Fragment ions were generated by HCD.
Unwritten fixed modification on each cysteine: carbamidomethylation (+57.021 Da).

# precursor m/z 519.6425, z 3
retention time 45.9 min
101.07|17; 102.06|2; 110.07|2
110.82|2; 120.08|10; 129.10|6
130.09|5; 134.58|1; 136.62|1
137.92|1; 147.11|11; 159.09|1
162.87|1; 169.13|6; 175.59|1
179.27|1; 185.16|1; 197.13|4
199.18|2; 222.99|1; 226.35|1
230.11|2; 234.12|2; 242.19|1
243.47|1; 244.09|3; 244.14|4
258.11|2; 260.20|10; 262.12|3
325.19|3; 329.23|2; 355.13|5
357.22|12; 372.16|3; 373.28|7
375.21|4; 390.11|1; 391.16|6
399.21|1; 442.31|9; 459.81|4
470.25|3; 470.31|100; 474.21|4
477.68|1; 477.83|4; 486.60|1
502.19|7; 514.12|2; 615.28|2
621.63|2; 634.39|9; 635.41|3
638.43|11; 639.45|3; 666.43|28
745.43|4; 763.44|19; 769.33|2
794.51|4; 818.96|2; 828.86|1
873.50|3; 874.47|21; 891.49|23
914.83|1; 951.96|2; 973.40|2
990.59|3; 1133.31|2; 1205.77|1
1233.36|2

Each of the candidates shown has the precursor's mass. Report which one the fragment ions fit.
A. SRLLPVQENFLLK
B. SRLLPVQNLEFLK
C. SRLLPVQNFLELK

A, sequence SRLLPVQENFLLK. b and y ions matched to peaks: 10 for A, 8 for B and 8 for C.

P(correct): 99%
Peak annotations: y1 at 147.11 | y2 at 260.20 | y3 at 373.28 | y5 at 634.39 | y6 at 763.44 | y7 at 891.49 | b2 at 244.14 | b3 at 357.22 | b4 at 470.31 | b6 at 666.43 | y1-H2O at 129.10 | y1-NH3 at 130.09 | y2-H2O at 242.19 | y6-H2O at 745.43 | y7-NH3 at 874.47 | a3 at 329.23 | a4 at 442.31 | a6 at 638.43 | internal PV-CO at 169.13 | internal PV at 197.13 | internal QE-CO at 230.11 | internal NF-CO at 234.12 | internal EN at 244.09 | internal QE at 258.11 | internal NF at 262.12 | internal PVQ at 325.19 | internal NFL at 375.21 | internal ENF at 391.16 | immonium Q at 101.07 | immonium E at 102.06 | immonium F at 120.08